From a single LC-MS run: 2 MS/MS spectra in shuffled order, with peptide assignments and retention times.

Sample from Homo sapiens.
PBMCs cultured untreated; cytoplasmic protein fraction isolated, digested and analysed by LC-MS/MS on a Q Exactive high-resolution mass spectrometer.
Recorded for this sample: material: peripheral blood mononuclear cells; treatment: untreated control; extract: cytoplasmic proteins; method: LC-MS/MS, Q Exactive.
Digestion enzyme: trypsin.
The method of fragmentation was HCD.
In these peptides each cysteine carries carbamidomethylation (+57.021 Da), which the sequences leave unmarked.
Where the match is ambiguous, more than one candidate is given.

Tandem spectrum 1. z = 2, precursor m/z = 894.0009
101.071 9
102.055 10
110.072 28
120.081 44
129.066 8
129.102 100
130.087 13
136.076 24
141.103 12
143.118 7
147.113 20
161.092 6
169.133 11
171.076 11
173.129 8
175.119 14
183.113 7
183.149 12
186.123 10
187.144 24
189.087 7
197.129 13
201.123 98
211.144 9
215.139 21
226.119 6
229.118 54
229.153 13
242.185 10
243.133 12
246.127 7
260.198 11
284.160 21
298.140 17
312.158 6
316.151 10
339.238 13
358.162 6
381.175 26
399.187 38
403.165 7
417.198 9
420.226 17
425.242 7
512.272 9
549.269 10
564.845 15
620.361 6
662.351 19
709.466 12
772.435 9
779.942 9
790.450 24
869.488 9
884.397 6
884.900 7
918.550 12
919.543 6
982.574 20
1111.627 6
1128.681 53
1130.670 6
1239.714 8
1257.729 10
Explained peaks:
ion	m/z
y1 +K	147.11
y2 +L	260.20
y3 +C	420.23
y4 +E	549.27
y5 +L	662.35
y6 +K	790.45
y7 +K	918.55
y9 +PL	1128.68
y9++	564.85
y10 +E	1257.73
y13++ +STL	779.94
b2 +DI	229.12
b3 +S	316.15
b4 +T	417.20
y1-H2O	129.10
y1-NH3	130.09
y2-H2O	242.19
y6-H2O	772.44
y10-H2O	1239.71
y10-H2O++	620.36
b3-H2O	298.14
b4-H2O	399.19
b5-H2O	512.27
a2	201.12
int ST-CO	161.09
int ST-H2O	171.08
int PL-CO	183.15
int TL-CO	187.14
int ST	189.09
int TL-H2O	197.13
int PL	211.14
int TL	215.14
int LE	243.13
int PLK	339.24
int LEC	403.17
int PLKKLE	709.47
immonium E	102.06
Peptide call: DISTLEPLKKLECLK 99%
RT (min): 153.3

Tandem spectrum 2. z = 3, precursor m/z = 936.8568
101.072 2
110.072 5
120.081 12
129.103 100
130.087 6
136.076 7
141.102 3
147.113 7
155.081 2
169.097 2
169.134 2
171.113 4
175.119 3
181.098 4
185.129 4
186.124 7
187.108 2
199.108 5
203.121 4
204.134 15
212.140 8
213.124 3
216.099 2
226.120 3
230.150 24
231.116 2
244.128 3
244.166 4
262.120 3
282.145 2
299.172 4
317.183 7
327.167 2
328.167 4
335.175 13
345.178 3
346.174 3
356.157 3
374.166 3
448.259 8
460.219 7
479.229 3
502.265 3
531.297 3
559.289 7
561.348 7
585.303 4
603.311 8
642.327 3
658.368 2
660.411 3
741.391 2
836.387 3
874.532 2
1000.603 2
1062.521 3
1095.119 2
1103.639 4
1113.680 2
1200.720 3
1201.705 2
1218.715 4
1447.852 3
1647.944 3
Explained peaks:
ion	m/z
y1 +K	147.11
y2 +G	204.13
y3 +M	335.18
y4 +L	448.26
y5 +L	561.35
y6 +V	660.41
y11	1218.72
y13 +TK	1447.85
y20++	1103.64
b2 +TK	230.15
b3 +S	317.18
b7	603.31
b11	1062.52
y1-H2O	129.10
y1-NH3	130.09
y2-H2O	186.12
y2-NH3	187.11
y20-NH3++	1095.12
b2-H2O	212.14
b2-NH3	213.12
b3-H2O	299.17
b7-H2O	585.30
int AP-CO	141.10
int AP	169.10
int PT-CO	171.11
int PT-H2O	181.10
int PT	199.11
int TGG	216.10
int GAP	226.12
int DK	244.13
int FN	262.12
int GAPT	327.17
int PTF-H2O	328.17
int KTD	345.18
int PTF	346.17
int PTFN	460.22
int PTFNV	559.29
immonium F	120.08
Peptide call: TKSTGGAPTFNVTVTKTDKTLVLLMGK 99%
RT (min): 157.6